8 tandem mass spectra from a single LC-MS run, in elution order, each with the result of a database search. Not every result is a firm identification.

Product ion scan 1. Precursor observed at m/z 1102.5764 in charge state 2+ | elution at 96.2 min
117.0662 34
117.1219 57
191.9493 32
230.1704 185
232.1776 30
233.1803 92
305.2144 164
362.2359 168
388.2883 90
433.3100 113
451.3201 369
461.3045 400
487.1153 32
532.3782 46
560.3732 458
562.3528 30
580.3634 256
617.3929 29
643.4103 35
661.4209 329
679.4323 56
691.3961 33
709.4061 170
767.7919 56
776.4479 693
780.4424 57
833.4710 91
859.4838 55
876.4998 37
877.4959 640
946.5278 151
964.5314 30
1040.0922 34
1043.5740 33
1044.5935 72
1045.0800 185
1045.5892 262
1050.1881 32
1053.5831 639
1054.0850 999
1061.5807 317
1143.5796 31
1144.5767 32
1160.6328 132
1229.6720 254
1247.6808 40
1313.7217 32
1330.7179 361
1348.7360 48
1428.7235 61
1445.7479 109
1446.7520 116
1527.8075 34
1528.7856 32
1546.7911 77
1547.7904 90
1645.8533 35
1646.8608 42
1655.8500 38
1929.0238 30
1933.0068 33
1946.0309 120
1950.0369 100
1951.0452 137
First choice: (+304.21)-GVVT(+79.97)N(+0.98)GLDVSPAEEK(+304.21) (fairly confident, 90%)
Identified fragments: cleaved tag (305.2144) | b1 (362.2359) | a2 (433.3100) | y1 (451.3201) | b2 (461.3045) | a3 (532.3782) | b3 (560.3732) | y2-H2O (562.3528) | y2 (580.3634) | b4-H3PO4 (643.4103) | y3-H2O (691.3961) | y3 (709.4061) | y4 (780.4424) | y5-H2O (859.4838) | y5 (877.4959) | y6 (964.5314) | b8-H3PO4 (1043.5740) | y7-H2O (1045.5892) | p-H3PO4++ (1053.5831) | p-H3PO4++ 13C (1054.0850) | b10-H3PO4 (1229.6720) | y10-H2O (1330.7179) | y10 (1348.7360) | y11-H2O (1445.7479) | y11-H2O 13C (1446.7520) | y12-H3PO4 (1546.7911) | y12-H3PO4 13C (1547.7904) | y13-H3PO4 (1645.8533) | y13-H3PO4 13C (1646.8608) | b14-H3PO4 (1655.8500)

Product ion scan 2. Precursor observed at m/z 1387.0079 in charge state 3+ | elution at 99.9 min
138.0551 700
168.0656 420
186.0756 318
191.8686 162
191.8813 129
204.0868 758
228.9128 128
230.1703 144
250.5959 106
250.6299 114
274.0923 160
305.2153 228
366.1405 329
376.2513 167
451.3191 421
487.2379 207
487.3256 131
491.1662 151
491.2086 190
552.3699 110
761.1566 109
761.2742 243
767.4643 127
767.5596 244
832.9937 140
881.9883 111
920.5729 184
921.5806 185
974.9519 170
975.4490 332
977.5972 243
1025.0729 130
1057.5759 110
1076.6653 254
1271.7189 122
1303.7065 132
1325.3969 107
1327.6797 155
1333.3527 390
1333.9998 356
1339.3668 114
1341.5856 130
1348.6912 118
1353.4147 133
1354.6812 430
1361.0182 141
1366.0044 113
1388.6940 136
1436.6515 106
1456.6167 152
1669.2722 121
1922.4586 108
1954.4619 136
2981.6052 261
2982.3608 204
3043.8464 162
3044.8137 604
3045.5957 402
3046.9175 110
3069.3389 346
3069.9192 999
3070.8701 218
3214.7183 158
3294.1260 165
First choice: (+304.21)-AEETGMSSEDDGLPRS(+79.97)PPEM(+15.99)SLLHDVGPGTTIK(+304.21) selected as M+1 (fairly confident, 85%)
Identified fragments: cleaved tag (305.2153) | b1 (376.2513) | y1 (451.3191) | y6 (920.5729) | y6 13C (921.5806) | b16-H3PO4++ (974.9519) | b16-H3PO4++ 13C (975.4490) | y7 (977.5972) | y8 (1076.6653) | b10 (1341.5856) | b11 (1456.6167)

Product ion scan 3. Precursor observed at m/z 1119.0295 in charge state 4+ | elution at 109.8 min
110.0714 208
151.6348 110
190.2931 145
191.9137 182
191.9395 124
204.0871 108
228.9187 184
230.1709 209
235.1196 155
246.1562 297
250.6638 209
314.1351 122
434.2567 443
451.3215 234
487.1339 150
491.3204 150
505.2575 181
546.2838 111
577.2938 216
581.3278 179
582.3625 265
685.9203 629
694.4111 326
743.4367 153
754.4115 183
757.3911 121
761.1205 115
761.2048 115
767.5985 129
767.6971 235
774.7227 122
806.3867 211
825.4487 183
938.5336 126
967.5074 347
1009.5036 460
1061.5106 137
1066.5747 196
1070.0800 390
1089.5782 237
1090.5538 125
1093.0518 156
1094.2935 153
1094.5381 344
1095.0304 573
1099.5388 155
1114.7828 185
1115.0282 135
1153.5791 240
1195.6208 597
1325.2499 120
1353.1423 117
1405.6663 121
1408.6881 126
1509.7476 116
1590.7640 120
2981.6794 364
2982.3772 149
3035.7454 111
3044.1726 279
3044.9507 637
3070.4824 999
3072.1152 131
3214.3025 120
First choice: (+304.21)-EFITGDVEPTDAESAWHS(+79.97)ENEEEDK(+304.21)LAGDMK(+304.21) selected as M+1 (leaning, 70%); alternatively (+304.21)-EFITGDVEPTDAES(+79.97)AWHSENEEEDK(+304.21)LAGDMK(+304.21) selected as M+1 (doubtful, 10%); alternatively (+304.21)-EFITGDVEPTDAES(+79.97)AWHSEN(+0.98)EEEDK(+304.21)LAGDMK(+304.21) (doubtful, 10%)
Identified fragments under the best match: H immonium (110.0714) | int(PTD) (314.1351) | b1 (434.2567) | y1 (451.3215) | b2 (581.3278) | y2 (582.3625) | y7++ (685.9203) | b3 (694.4111) | y8++ (743.4367) | y4 (754.4115) | y5 (825.4487) | y6 (938.5336) | b6 (967.5074) | b7 (1066.5747) | y14-H3PO4++ (1093.0518) | p-H3PO4++++ (1094.2935) | p-H3PO4++++ 13C (1094.5381) | b8 (1195.6208)

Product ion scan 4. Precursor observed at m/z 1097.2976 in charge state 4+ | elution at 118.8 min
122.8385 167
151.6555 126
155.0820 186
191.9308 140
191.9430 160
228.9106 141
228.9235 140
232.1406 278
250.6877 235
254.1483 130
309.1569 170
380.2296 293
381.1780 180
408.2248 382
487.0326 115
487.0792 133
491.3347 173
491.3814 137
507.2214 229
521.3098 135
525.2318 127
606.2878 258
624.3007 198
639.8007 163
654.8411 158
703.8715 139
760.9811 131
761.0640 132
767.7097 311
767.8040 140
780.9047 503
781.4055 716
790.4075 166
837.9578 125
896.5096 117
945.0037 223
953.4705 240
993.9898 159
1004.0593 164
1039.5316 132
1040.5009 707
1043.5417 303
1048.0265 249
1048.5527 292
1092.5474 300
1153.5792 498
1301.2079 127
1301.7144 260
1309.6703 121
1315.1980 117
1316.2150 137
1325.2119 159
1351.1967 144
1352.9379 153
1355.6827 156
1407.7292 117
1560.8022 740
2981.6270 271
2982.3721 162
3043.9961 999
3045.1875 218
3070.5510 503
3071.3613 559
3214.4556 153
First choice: (+304.21)-RVS(+79.97)RS(+79.97)LDGAPIGVVDQSPPGEGSVPGPGVISYTTIQDGR selected as M+1 (fairly confident, 85%)
Identified fragments: y2 (232.1406) | int(VPG) (254.1483) | int(PGPG) (309.1569) | int(PPGE) (381.1780) | int(PGPGV) (408.2248) | int(PGPGVI) (521.3098) | int(PPGEGS) (525.2318) | b7++ (639.8007) | b9-H3PO4++ (654.8411) | y13++ (703.8715) | y15++ (780.9047) | y15++ 13C (781.4055) | y7 (790.4075) | b13-H3PO4++ (837.9578) | b15-H3PO4++ (945.0037) | y8 (953.4705) | b15++ (993.9898) | y9 (1040.5009) | y22++ (1092.5474) | y10 (1153.5792) | y12 (1309.6703) | y15 (1560.8022)

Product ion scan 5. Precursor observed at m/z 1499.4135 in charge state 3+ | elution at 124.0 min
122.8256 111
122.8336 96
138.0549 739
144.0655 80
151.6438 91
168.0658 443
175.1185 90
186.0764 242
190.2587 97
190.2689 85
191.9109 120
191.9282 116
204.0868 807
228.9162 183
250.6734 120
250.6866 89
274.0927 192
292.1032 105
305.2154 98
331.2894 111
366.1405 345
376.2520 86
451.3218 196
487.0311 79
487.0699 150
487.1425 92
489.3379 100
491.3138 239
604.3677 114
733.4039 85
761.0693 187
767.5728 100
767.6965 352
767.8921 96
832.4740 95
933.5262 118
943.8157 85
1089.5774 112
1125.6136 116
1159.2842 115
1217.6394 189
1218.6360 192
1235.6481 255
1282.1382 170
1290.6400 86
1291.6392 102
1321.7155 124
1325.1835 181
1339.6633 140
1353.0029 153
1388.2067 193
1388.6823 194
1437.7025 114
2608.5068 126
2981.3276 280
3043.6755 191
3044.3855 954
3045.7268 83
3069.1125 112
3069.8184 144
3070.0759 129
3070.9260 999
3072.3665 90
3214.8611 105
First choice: (+304.21)-ALDEVTSSQPPPPPPPPPPTQEAQETT(+79.97)PSLDEELSK(+304.21) selected as M+1 (tentative, 55%); alternatively (+304.21)-ALDEVTSSQPPPPPPPPPPTQEAQET(+79.97)TPSLDEELSK(+304.21) selected as M+1 (doubtful, 15%); alternatively (+304.21)-ALDEVTSSQPPPPPPPPPPT(+79.97)QEAQETTPSLDEELSK(+304.21) selected as M+1 (doubtful, 5%); alternatively (+304.21)-ALDEVTSSQPPPPPPPPPPTQEAQETTPSLDEELS(+79.97)K(+304.21) selected as M+1 (doubtful, 5%)
The fragments leave the site open.
Identified fragments under the best match: cleaved tag (305.2154) | b1 (376.2520) | y1 (451.3218) | b2 (489.3379) | b3 (604.3677) | b4 (733.4039) | b5 (832.4740) | b6 (933.5262) | b8-H2O (1089.5774) | b9-H2O (1217.6394) | b9-NH3 (1218.6360) | b9 (1235.6481) | y21-H3PO4++ (1290.6400) | y9 (1321.7155) | y21++ (1339.6633)

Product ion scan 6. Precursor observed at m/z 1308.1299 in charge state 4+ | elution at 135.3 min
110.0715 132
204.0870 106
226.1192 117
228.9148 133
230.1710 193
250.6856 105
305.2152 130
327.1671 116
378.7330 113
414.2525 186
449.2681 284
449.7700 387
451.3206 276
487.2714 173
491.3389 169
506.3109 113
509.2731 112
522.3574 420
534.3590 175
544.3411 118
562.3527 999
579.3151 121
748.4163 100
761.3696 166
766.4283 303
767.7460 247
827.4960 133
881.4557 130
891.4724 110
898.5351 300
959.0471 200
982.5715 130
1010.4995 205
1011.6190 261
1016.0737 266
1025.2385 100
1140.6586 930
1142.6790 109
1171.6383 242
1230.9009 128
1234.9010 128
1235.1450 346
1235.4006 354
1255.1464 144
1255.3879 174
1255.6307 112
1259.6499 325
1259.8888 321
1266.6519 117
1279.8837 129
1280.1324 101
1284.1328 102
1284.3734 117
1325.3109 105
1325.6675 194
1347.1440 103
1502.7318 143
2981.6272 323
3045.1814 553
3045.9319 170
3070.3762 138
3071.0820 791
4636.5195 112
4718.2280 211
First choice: (+304.21)-GSLPPAALEPQTTVIHNPVDGIK(+304.21)ES(+79.97)S(+79.97)DS(+79.97)TNTTIEDEDAK(+304.21) (doubtful, 20%); alternatively (+304.21)-GSLPPAALEPQTTVIHNPVDGIK(+304.21)ES(+79.97)SDS(+79.97)T(+79.97)NTTIEDEDAK(+304.21) (doubtful, 10%); alternatively (+304.21)-GSLPPAALEPQTTVIHNPVDGIK(+304.21)ES(+79.97)S(+79.97)DST(+79.97)NTTIEDEDAK(+304.21) (doubtful, 10%); alternatively (+304.21)-GSLPPAALEPQTTVIHNPVDGIK(+304.21)ESS(+79.97)DS(+79.97)T(+79.97)NTTIEDEDAK(+304.21) (doubtful, 10%)
The fragments leave the site open.
Identified fragments under the best match: H immonium (110.0715) | int(PQ) (226.1192) | cleaved tag (305.2152) | int(PQT) (327.1671) | b2 (449.2681) | y1 (451.3206) | y2 (522.3574) | a3 (534.3590) | b3-H2O (544.3411) | b3 (562.3527) | int(PPAALE) (579.3151) | y4-H2O (748.4163) | y4 (766.4283) | b6 (827.4960) | y5 (881.4557) | b7 (898.5351) | b16++ (959.0471) | y6 (1010.4995) | b8 (1011.6190) | b17++ (1016.0737) | b24+++ (1025.2385) | b9 (1140.6586) | b20++ (1171.6383) | y9 (1325.6675)

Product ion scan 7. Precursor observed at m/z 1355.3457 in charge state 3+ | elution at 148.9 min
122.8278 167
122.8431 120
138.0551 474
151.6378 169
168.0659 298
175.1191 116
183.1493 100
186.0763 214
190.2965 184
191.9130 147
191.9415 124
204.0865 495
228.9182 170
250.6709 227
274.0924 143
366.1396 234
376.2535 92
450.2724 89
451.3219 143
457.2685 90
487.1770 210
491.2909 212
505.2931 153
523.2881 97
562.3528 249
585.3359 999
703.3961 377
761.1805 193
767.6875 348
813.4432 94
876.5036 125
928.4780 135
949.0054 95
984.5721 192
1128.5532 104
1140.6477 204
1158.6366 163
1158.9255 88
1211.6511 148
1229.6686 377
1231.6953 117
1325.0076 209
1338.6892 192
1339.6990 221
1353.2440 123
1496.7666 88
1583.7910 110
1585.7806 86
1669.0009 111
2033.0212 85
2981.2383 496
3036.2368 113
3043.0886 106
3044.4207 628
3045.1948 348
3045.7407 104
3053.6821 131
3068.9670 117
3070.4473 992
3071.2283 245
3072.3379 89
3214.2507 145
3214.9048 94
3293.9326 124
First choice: (+304.21)-AEPTPLASSAPPAGS(+79.97)LYSSPVNSSAPLAEDIDPELAR selected as M+2 (tentative, 40%); alternatively (+304.21)-AEPTPLASSAPPAGSLYSS(+79.97)PVNSSAPLAEDIDPELAR selected as M+2 (doubtful, 25%); alternatively (+304.21)-AEPTPLASSAPPAGSLY(+79.97)SSPVNSSAPLAEDIDPELAR selected as M+2 (doubtful, 10%); alternatively (+304.21)-AEPTPLASSAPPAGSLYS(+79.97)SPVNSSAPLAEDIDPELAR selected as M+2 (doubtful, 5%)
The fragments leave the site open.
Identified fragments under the best match: y1 (175.1191) | b1 (376.2535) | b2 (505.2931) | y5 (585.3359) | b4 (703.3961) | y7 (813.4432) | y8 (928.4780) | b7 (984.5721) | y10 (1128.5532) | b9 (1158.6366) | b10-H2O (1211.6511) | b10 (1229.6686) | y12 (1338.6892) | y12 13C (1339.6990) | y14 (1496.7666) | y15 (1583.7910)

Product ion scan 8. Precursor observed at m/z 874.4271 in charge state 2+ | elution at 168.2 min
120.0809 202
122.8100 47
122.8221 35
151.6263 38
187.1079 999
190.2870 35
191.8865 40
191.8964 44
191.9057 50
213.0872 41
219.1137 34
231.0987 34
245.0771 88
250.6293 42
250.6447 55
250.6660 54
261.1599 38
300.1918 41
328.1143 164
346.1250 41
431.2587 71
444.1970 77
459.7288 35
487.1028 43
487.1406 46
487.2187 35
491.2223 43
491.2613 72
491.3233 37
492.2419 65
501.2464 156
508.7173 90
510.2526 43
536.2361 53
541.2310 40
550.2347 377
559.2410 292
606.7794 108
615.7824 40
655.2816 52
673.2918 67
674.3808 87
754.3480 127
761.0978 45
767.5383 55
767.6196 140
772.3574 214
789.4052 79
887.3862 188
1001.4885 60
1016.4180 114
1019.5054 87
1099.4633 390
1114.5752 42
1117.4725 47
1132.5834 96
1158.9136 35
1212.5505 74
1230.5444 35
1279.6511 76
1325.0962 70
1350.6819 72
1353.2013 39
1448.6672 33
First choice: (+304.21)-GS(+79.97)GSVDETLFALPA (confident, 98%)
Identified fragments: F immonium (120.0809) | y2 (187.1079) | int(ET-H2O) (213.0872) | int(FA) (219.1137) | int(ET) (231.0987) | int(DE) (245.0771) | int(LF) (261.1599) | y3 (300.1918) | int(DET-H2O) (328.1143) | int(DET) (346.1250) | b2-H3PO4 (431.2587) | a2 (501.2464) | b4-H2O (655.2816) | b4 (673.2918) | b5-H3PO4 (674.3808) | b5-H2O (754.3480) | b5 (772.3574) | b6-H3PO4 (789.4052) | b6 (887.3862) | b7 (1016.4180) | b8-H3PO4 (1019.5054) | b8-H2O (1099.4633) | b8 (1117.4725) | b9-H3PO4 (1132.5834) | b9-H2O (1212.5505) | b9 (1230.5444) | b10-H3PO4 (1279.6511) | b11-H3PO4 (1350.6819) | b11 (1448.6672)

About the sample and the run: The biological source of the sample is Mus musculus. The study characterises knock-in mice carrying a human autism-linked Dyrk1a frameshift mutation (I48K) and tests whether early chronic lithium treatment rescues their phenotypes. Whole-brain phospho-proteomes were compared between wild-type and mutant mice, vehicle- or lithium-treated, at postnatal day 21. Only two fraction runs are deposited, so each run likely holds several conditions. Experimental condition: material: whole brain; time: postnatal day 21; extract: phosphopeptide immunoaffinity enrichment. Digestion was done with trypsin. Measured on Orbitrap Fusion (HCD).